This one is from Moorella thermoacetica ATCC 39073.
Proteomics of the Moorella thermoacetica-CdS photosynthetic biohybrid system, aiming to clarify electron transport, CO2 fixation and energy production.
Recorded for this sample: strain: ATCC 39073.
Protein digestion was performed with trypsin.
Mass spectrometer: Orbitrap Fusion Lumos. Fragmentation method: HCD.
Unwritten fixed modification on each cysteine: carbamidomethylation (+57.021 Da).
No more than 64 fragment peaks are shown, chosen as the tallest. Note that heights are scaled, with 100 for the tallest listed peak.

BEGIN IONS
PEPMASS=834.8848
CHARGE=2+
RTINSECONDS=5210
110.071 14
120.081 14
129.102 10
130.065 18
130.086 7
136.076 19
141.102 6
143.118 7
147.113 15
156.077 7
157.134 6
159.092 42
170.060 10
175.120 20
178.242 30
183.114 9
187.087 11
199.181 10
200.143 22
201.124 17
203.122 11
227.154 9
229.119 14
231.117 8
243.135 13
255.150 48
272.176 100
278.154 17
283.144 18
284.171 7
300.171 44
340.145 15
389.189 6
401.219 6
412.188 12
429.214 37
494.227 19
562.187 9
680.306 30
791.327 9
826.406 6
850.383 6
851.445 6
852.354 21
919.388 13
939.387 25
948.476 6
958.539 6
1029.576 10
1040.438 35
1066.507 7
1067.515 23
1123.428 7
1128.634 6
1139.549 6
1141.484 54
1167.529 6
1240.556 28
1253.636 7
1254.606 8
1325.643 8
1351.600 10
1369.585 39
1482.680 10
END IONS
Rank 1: WLEVTTSGDWSEMK
How sure: very high, 99%
Molecular formula: C74H109N17O25S
Mass error: +2.9 ppm
Bond coverage: 11 of 13
Measured neutral mass: 1667.755 Da
Fragment ions: 129.10 (y1-H2O+); 130.09 (y1-NH3+); 147.11 (y1+); 159.09 (imm W); 183.11 (internal-VT-H2O); 201.12 (internal-VT); 229.12 (internal-EV); 243.14 (internal-LE); 272.18 (a2+); 278.15 (y2+); 300.17 (b2+); 389.19 (y3-H2O+); 401.22 (a3+); 429.21 (b3+); 494.23 (y4+); 680.31 (y5+); 852.35 (y7+); 939.39 (y8+); 1040.44 (y9+); 1141.48 (y10+); 1240.56 (y11+); 1351.60 (y12-H2O+); 1369.59 (y12+); 1482.68 (y13+)